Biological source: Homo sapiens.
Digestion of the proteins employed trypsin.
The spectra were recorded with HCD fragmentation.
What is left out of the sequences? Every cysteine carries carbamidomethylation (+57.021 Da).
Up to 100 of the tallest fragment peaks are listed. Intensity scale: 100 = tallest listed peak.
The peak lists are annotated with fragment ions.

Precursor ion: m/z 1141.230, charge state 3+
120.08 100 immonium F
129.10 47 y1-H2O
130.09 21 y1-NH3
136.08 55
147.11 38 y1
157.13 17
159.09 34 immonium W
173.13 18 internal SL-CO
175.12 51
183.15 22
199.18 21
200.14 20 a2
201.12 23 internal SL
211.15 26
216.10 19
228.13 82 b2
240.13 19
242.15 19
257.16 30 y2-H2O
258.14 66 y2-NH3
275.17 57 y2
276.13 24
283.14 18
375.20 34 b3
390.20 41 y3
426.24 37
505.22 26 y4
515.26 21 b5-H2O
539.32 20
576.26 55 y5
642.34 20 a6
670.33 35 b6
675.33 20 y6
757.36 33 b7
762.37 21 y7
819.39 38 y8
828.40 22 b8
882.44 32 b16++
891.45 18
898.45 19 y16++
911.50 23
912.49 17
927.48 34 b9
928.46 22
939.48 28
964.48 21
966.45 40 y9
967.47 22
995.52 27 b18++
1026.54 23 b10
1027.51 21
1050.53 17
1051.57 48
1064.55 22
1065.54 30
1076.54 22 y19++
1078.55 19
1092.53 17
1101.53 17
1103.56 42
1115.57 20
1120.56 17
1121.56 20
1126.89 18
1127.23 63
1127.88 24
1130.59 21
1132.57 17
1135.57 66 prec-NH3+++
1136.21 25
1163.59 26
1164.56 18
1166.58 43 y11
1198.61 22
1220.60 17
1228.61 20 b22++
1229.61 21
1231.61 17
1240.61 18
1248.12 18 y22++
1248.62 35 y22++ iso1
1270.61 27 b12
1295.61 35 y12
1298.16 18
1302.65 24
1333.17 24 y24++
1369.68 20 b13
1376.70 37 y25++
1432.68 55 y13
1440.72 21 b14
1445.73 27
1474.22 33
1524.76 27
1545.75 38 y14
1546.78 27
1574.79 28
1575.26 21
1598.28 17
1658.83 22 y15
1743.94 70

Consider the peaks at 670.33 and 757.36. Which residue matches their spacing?
It works out to 87.03, which fits serine (S) (residue mass 87.03).

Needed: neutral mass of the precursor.
3420.668 Da = 3 × (m/z − 1.00728).

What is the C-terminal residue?
Lysine, i.e. K.

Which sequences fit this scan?
1. [Carbamyl]-AIFTGHSAVVEDVAWHLLHESLFGSVADDQK, probability 0.99